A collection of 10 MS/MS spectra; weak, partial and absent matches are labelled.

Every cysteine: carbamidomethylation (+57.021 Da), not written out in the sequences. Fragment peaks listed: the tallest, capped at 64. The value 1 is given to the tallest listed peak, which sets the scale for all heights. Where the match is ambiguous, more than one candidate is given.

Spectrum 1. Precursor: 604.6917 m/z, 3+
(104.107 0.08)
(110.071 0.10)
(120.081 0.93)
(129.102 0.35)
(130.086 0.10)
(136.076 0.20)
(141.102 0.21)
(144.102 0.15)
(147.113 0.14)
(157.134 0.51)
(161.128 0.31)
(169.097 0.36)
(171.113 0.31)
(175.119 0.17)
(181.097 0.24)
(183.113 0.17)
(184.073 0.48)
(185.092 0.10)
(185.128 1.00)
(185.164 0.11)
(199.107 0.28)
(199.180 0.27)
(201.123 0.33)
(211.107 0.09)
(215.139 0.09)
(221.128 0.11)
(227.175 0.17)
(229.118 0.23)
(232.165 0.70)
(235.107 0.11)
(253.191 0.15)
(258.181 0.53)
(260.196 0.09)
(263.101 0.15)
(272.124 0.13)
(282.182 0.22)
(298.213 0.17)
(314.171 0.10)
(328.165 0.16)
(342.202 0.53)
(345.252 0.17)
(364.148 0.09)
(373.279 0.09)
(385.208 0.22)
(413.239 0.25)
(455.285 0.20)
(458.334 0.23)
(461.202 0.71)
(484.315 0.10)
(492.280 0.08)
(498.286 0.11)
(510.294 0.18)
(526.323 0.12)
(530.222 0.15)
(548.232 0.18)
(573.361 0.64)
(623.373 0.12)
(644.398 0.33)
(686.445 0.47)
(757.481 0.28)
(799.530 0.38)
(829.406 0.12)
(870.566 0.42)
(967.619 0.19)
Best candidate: unidentified
Precursor neutral mass: 1811.053 Da

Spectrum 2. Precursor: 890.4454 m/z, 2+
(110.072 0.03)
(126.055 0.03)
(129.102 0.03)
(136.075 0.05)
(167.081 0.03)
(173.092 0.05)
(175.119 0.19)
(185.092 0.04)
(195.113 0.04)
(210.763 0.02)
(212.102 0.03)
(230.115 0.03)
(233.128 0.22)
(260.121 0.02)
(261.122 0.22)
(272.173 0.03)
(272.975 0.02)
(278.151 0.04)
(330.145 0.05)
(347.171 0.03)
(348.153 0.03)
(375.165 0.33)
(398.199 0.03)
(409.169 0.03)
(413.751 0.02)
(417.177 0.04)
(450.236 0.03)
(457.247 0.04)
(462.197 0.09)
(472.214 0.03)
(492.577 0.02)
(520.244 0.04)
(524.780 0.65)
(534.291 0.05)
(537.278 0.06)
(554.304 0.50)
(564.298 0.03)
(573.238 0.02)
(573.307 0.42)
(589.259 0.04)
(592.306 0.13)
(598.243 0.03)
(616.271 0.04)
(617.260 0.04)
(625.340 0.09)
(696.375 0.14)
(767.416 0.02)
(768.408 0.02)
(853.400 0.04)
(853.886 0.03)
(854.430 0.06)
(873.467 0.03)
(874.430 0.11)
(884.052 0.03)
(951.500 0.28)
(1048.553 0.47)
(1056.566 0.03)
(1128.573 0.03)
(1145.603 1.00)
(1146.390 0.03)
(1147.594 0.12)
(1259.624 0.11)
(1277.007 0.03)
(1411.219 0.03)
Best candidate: TASPYNPPPSAAAPPANR picked at isotope +1
Conf.: high, 99%
Other candidates: nothing close
Calculated mass: 1777.8747 Da | Precursor neutral mass: 1778.876 Da (M+1 peak) | Order not shown by the fragments: T1-A2, P4-Y5, P9-S10, P15-N17
Fragment matches: 136.075 -> Y immonium, 167.081 -> SP-H2O internal, 173.092 -> b2, 175.119 -> y1, 185.092 -> SP internal, 195.113 -> PP internal, 212.102 -> NP internal, 230.115 -> SAA internal, 233.128 -> PY-CO internal, 260.121 -> b3, 261.122 -> PY internal, 330.145 -> SPY-H2O internal, 348.153 -> SPY internal, 375.165 -> PYN internal, 450.236 -> PPPSA internal, 457.247 -> y4, 462.197 -> SPYN internal, 520.244 -> b5, 524.780 -> y11^2, 537.278 -> y5-NH3, 554.304 -> y5, 564.298 -> y12-H2O^2, 573.307 -> y12^2, 616.271 -> b6-H2O, 617.260 -> b6-NH3, 625.340 -> y6, 696.375 -> y7, 767.416 -> y8, 951.500 -> y10, 1048.553 -> y11, 1128.573 -> y12-NH3, 1145.603 -> y12

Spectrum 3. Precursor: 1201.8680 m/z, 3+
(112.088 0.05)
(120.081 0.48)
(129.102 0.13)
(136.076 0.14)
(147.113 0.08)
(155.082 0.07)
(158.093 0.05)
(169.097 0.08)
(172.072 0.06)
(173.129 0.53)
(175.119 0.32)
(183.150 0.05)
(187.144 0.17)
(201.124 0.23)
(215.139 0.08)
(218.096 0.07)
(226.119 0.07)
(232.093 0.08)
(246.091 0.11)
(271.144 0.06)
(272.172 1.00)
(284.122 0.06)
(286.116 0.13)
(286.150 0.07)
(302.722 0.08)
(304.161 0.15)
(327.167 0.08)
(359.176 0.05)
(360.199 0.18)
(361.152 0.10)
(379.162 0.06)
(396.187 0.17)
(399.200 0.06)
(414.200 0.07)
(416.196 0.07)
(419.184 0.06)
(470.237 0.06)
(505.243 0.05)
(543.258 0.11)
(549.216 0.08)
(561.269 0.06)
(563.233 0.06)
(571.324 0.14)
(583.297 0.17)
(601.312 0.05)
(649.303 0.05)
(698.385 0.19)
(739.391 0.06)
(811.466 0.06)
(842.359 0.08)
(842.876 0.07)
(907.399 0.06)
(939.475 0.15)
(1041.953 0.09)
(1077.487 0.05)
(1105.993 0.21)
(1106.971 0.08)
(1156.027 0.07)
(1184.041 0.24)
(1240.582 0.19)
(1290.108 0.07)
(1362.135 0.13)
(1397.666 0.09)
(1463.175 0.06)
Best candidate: SISGSFMAGSVLGVGAGGGVEGEEAGGEDAERPGS(+79.97)GGAR picked at isotope +2
Conf.: fairly high, 90%
Other candidates: nothing close
Calculated mass: 3600.5788 Da | Precursor neutral mass: 3602.582 Da (M+2 peak) | Order not shown by the fragments: S1-I2, S3-E31, R32-S35, G36-A38
Fragment matches: 112.088 -> R-NH3 immonium, 120.081 -> F immonium, 155.082 -> PG internal, 158.093 -> y1-NH3, 172.072 -> GGG internal, 173.129 -> a2, 175.119 -> y1, 201.124 -> b2, 232.093 -> SGS internal, 286.150 -> y3-NH3, 327.167 -> b4-H2O, 360.199 -> y4, 379.162 -> SGSF internal, 414.200 -> b5-H2O, 419.184 -> y8^2, 470.237 -> y10-H3PO4^2, 561.269 -> b6-H2O, 583.297 -> y7-H3PO4, 649.303 -> y14-H3PO4^2, 739.391 -> y8-H3PO4, 842.359 -> y18-H3PO4^2, 907.399 -> b10-H2O, 939.475 -> y10-H3PO4, 1041.953 -> y23-H3PO4^2, 1077.487 -> y24-H3PO4^2, 1105.993 -> y25-H3PO4^2, 1184.041 -> y27-H3PO4^2, 1240.582 -> y13-H3PO4, 1290.108 -> y29-H3PO4^2, 1362.135 -> y31-H3PO4^2, 1397.666 -> y32-H3PO4^2, 1463.175 -> y33-H3PO4^2

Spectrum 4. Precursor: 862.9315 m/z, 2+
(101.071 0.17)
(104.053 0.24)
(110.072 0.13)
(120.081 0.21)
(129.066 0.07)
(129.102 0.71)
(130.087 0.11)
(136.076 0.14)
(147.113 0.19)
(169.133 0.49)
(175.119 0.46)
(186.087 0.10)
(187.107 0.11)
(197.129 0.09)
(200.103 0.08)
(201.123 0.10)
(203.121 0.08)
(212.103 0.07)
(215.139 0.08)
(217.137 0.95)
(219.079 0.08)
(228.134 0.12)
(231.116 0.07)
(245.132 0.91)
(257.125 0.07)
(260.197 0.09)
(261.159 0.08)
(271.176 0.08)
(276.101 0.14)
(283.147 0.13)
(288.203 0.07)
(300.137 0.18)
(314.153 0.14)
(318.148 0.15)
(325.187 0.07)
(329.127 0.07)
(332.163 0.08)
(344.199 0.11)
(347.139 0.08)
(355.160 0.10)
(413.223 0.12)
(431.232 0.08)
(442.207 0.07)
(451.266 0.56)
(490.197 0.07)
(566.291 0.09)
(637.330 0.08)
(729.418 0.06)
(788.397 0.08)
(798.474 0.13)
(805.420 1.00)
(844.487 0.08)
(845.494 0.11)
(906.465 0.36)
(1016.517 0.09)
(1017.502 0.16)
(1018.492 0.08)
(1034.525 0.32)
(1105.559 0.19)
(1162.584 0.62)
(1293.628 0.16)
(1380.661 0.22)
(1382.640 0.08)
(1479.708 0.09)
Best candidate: IMVSMGAQTPAADYLR picked at isotope +1
Conf.: high, 99%
Other candidates: nothing close
Calculated mass: 1722.8433 Da | Precursor neutral mass: 1723.848 Da (M+1 peak) | Order not shown by the fragments: I1-M2, P10-A11
Fragment matches: 101.071 -> Q immonium, 104.053 -> M immonium, 129.066 -> GA internal, 136.076 -> Y immonium, 175.119 -> y1, 187.107 -> VS internal, 200.103 -> AQ internal, 203.121 -> MV-CO internal, 217.137 -> a2, 219.079 -> SM internal, 231.116 -> MV internal, 245.132 -> b2, 257.125 -> GAQ internal, 271.176 -> y2-NH3, 276.101 -> SMG internal, 288.203 -> y2, 300.137 -> MVS-H2O internal, 318.148 -> MVS internal, 344.199 -> b3, 347.139 -> SMGA internal, 355.160 -> PAAD internal, 413.223 -> b4-H2O, 431.232 -> b4, 451.266 -> y3, 566.291 -> y4, 637.330 -> y5, 788.397 -> y7-NH3, 805.420 -> y7, 906.465 -> y8, 1016.517 -> y9-H2O, 1017.502 -> y9-NH3, 1034.525 -> y9, 1105.559 -> y10, 1162.584 -> y11, 1293.628 -> y12, 1380.661 -> y13

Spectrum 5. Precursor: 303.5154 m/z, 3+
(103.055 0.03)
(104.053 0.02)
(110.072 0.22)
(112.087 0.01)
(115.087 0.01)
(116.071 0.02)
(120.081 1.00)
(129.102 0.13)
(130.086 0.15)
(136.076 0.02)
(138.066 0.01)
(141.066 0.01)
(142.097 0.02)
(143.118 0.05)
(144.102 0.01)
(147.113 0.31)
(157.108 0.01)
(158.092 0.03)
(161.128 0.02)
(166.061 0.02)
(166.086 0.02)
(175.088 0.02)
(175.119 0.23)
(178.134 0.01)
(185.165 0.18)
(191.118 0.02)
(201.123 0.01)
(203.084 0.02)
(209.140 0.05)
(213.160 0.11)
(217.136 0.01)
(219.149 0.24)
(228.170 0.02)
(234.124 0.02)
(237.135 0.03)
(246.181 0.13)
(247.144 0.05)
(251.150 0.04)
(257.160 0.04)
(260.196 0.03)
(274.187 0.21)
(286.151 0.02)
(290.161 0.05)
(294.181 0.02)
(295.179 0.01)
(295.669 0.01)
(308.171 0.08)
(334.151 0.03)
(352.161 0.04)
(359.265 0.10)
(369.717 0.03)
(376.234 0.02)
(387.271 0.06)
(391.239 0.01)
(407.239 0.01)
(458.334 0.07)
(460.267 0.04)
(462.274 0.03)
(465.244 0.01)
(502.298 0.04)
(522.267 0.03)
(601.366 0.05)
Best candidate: GLHVDLVR
Conf.: high, 99%
Other candidates: nothing close
Calculated mass: 907.5240 Da | Precursor neutral mass: 907.524 Da | Order not shown by the fragments: G1-L2
Fragment matches: 110.072 -> H immonium, 112.087 -> R-NH3 immonium, 143.118 -> a2, 157.108 -> y1-H2O, 158.092 -> y1-NH3, 175.119 -> y1, 257.160 -> y2-NH3, 274.187 -> y2, 290.161 -> b3-H2O, 308.171 -> b3, 352.161 -> HVD internal, 369.717 -> y6^2, 387.271 -> y3, 407.239 -> b4, 465.244 -> LHVD internal, 502.298 -> y4, 522.267 -> b5, 601.366 -> y5

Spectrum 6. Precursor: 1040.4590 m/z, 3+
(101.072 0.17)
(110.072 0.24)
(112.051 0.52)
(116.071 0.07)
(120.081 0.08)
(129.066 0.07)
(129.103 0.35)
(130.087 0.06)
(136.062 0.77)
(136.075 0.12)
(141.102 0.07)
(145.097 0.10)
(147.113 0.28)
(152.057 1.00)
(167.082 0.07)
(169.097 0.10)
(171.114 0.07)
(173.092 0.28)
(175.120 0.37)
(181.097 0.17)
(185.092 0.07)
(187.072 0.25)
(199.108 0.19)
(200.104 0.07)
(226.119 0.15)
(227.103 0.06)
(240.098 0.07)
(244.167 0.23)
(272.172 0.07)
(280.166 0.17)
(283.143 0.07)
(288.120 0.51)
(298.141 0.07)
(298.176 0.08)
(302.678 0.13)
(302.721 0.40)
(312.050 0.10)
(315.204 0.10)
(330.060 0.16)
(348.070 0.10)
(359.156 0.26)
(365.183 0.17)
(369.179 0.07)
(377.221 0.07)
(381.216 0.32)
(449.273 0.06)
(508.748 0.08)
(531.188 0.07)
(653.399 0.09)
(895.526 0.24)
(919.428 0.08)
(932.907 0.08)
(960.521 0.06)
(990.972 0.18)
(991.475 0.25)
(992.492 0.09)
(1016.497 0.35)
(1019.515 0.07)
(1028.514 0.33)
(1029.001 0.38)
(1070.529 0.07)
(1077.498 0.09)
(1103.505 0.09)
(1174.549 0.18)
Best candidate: TADAQPTVT(+79.97)PPLS(+79.97)PGHVDASPPAANNNYR picked at isotope +1
Conf.: medium, 70%
Other candidates: TADAQPT(+79.97)VTPPLS(+79.97)PGHVDASPPAANNNYR picked at isotope +1 [very low, 15%]
Localization is not certain.
Precursor neutral mass: 3118.355 Da (M+1 peak)
Fragment matches (best match): 101.072 -> Q immonium, 110.072 -> H immonium, 136.075 -> Y immonium, 145.097 -> a2, 173.092 -> b2, 175.120 -> y1, 280.166 -> PTV-H2O internal, 288.120 -> b3, 298.176 -> PTV internal, 359.156 -> b4, 508.748 -> y9^2, 919.428 -> y8, 1016.497 -> y9, 1028.514 -> y20-H3PO4^2, 1077.498 -> y20^2, 1103.505 -> y10, 1174.549 -> y11

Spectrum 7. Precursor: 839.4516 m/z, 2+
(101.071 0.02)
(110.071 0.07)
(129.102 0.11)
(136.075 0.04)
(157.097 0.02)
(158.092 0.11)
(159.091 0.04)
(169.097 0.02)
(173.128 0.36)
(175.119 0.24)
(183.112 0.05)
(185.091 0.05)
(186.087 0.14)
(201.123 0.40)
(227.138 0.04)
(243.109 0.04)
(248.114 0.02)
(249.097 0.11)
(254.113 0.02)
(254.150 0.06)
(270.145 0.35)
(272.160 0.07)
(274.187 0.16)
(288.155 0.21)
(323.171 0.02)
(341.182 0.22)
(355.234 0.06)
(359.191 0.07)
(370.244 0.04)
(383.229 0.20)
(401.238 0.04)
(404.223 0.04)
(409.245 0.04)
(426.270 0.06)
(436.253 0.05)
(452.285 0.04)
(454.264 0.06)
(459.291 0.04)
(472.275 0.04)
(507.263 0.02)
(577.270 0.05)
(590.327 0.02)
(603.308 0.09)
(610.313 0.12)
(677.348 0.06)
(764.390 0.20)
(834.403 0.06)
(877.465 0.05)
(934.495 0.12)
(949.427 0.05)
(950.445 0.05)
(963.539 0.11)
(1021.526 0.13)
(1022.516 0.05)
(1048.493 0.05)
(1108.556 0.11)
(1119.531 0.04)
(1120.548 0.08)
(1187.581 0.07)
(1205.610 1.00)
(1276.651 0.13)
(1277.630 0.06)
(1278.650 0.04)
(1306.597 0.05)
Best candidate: SISLAPSSGLSSSVQTR picked at isotope +1
Conf.: high, 99%
Other candidates: nothing close
Calculated mass: 1675.8741 Da | Precursor neutral mass: 1676.889 Da (M+1 peak) | Order not shown by the fragments: S1-I2, S13-V14, Q15-T16
Fragment matches: 101.071 -> Q immonium, 157.097 -> PS-CO internal, 158.092 -> y1-NH3, 169.097 -> AP internal, 173.128 -> a2, 175.119 -> y1, 183.112 -> b2-H2O, 185.091 -> PS internal, 201.123 -> b2, 254.150 -> SLA-H2O internal, 270.145 -> b3-H2O, 272.160 -> SLA internal, 288.155 -> b3, 383.229 -> b4-H2O, 401.238 -> b4, 404.223 -> y3, 454.264 -> b5-H2O, 472.275 -> b5, 590.327 -> y5, 603.308 -> y12^2, 677.348 -> y6, 764.390 -> y7, 877.465 -> y8, 934.495 -> y9, 1021.526 -> y10, 1108.556 -> y11, 1205.610 -> y12, 1276.651 -> y13

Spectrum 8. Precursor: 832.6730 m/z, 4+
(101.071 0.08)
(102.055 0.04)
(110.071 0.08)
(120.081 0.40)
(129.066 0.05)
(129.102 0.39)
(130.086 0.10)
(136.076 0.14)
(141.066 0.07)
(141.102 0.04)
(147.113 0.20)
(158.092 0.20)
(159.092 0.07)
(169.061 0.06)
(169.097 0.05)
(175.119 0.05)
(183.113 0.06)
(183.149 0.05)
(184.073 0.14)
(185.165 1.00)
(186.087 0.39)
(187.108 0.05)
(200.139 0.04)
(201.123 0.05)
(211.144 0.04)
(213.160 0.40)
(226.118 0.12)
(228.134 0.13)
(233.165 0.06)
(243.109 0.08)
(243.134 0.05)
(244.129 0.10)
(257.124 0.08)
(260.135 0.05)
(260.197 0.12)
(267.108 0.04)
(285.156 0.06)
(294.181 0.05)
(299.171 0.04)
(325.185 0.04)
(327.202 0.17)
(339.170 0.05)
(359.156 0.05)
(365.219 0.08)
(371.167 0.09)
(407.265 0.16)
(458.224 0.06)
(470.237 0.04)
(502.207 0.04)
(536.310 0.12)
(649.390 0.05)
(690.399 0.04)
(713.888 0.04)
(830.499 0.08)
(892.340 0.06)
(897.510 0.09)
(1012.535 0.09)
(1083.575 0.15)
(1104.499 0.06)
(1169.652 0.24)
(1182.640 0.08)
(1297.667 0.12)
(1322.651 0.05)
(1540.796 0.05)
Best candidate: VLNAGQVCMSHNYVLVDKDVADTFIEFLK picked at isotope +2
Conf.: fairly high, 95%
Other candidates: nothing close
Calculated mass: 3324.6523 Da | Precursor neutral mass: 3326.663 Da (M+2 peak) | Order not shown by the fragments: V1-L2, A4-V7, C8-V16, D17-K18, T23-F24
Fragment matches: 101.071 -> Q immonium, 102.055 -> E immonium, 110.071 -> H immonium, 120.081 -> F immonium, 129.066 -> AG internal, 129.102 -> y1-H2O, 130.086 -> y1-NH3, 136.076 -> Y immonium, 147.113 -> y1, 158.092 -> NA-CO internal, 185.165 -> a2, 186.087 -> NA internal, 200.139 -> LN-CO internal, 213.160 -> b2, 228.134 -> LN internal, 243.109 -> NAG internal, 243.134 -> IE internal, 244.129 -> DK internal, 257.124 -> AGQ internal, 260.197 -> y2, 285.156 -> GQV internal, 299.171 -> LNA internal, 327.202 -> b3, 359.156 -> DKD internal, 371.167 -> NAGQ internal, 407.265 -> y3, 458.224 -> VDKD internal, 502.207 -> SHNY internal, 536.310 -> y4, 649.390 -> y5, 897.510 -> y7, 1012.535 -> y8, 1083.575 -> y9, 1182.640 -> y10, 1297.667 -> y11, 1322.651 -> y22^2, 1540.796 -> y13

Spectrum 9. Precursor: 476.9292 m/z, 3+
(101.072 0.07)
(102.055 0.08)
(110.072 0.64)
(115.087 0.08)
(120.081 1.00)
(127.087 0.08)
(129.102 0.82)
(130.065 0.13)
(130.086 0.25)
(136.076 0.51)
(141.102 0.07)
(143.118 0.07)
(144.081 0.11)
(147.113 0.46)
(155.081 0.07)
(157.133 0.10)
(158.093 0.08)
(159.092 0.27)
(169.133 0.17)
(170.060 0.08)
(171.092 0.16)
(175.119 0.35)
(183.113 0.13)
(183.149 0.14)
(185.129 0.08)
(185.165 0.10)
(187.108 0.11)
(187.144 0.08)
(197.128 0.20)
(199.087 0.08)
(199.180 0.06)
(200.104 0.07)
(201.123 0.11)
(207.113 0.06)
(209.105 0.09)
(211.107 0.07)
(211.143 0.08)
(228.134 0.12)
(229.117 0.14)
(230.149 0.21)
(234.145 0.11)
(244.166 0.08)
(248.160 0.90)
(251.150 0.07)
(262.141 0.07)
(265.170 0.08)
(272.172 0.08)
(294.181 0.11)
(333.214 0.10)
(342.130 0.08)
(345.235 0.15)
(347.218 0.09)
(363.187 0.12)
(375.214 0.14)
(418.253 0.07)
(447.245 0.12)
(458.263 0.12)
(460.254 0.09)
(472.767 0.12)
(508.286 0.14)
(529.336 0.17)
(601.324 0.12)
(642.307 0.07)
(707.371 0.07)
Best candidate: LNWASGGGLIDR(+14.02)R
Conf.: low, 40%
Other candidates: nothing close
Precursor neutral mass: 1427.766 Da
Fragment matches: 158.093 -> y1-NH3, 159.092 -> W immonium, 175.119 -> y1, 211.107 -> b2-NH3, 228.134 -> b2, 345.235 -> y2, 472.767 -> y9^2, 508.286 -> y10^2, 601.324 -> y11^2

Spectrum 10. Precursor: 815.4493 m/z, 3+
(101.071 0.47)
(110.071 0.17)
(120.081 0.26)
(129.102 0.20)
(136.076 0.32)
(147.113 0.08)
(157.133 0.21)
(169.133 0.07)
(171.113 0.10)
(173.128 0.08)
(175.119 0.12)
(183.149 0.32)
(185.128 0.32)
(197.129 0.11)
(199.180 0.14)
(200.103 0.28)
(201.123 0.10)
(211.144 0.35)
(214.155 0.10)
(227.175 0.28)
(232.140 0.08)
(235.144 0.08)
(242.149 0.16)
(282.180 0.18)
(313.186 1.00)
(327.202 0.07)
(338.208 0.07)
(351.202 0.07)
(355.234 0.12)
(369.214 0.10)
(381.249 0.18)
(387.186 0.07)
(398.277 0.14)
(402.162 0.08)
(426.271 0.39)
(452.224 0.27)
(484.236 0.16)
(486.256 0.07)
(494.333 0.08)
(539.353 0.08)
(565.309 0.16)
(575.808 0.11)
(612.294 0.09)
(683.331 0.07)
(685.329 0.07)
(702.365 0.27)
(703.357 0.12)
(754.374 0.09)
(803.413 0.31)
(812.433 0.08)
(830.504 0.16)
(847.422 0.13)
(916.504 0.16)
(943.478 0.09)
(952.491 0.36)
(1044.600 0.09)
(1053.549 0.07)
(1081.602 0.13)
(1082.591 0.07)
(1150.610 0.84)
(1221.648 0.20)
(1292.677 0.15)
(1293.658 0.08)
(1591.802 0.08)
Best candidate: LAQLLPLASDQAAPHLTHIGYGR picked at isotope +2
Conf.: high, 99%
Other candidates: nothing close
Calculated mass: 2441.3179 Da | Precursor neutral mass: 2443.326 Da (M+2 peak) | Order not shown by the fragments: L1-A2, P6-L7, A8-Q11, G20-Y21
Fragment matches: 101.071 -> Q immonium, 110.071 -> H immonium, 136.076 -> Y immonium, 157.133 -> a2, 171.113 -> IG internal, 175.119 -> y1, 183.149 -> LP-CO internal, 185.128 -> b2, 199.180 -> LL-CO internal, 200.103 -> AQ internal, 211.144 -> LP internal, 214.155 -> QL-CO internal, 227.175 -> LL internal, 232.140 -> y2, 242.149 -> QL internal, 282.180 -> PLA internal, 313.186 -> b3, 355.234 -> QLL internal, 369.214 -> PLAS internal, 387.186 -> LASD internal, 398.277 -> a4, 402.162 -> ASDQ internal, 426.271 -> b4, 452.224 -> y4, 484.236 -> PLASD internal, 539.353 -> b5, 565.309 -> y5, 575.808 -> y10^2, 612.294 -> PLASDQ internal, 702.365 -> y6, 803.413 -> y7, 847.422 -> y16^2, 916.504 -> y8, 943.478 -> y18-H2O^2, 952.491 -> y18^2, 1053.549 -> y9, 1150.610 -> y10, 1221.648 -> y11, 1292.677 -> y12

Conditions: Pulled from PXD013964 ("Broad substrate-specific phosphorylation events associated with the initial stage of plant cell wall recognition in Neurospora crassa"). Taxon: Neurospora crassa. Digestion was done with trypsin. Source instrument: Q Exactive.